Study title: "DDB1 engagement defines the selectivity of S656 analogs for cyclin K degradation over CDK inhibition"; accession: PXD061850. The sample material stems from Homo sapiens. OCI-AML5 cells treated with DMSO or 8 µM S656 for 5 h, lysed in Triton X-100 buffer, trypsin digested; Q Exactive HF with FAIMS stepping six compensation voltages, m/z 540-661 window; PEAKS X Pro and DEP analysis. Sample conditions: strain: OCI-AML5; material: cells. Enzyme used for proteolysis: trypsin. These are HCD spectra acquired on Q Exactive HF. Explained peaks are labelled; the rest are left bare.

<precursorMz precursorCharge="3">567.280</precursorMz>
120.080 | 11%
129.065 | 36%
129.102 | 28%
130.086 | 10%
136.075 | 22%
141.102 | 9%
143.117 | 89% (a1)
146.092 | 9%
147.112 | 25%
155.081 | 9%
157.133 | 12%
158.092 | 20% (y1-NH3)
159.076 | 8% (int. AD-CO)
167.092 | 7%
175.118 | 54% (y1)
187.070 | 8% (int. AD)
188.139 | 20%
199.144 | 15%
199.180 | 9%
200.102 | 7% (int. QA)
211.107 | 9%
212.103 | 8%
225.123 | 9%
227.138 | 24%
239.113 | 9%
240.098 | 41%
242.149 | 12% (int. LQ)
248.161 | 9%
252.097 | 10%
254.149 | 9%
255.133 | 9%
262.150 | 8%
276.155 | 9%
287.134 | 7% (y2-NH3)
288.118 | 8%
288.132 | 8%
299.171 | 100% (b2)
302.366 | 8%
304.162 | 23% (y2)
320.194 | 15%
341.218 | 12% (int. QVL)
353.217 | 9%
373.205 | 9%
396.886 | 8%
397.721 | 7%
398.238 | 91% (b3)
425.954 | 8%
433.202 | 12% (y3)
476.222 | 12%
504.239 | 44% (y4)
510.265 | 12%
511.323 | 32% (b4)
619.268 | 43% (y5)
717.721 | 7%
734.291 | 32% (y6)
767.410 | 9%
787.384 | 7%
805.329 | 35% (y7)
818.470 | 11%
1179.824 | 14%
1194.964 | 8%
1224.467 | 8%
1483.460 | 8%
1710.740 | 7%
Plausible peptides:
1) [Carbamidomethyl]-IQVLQQQADDAEER | fair, 75%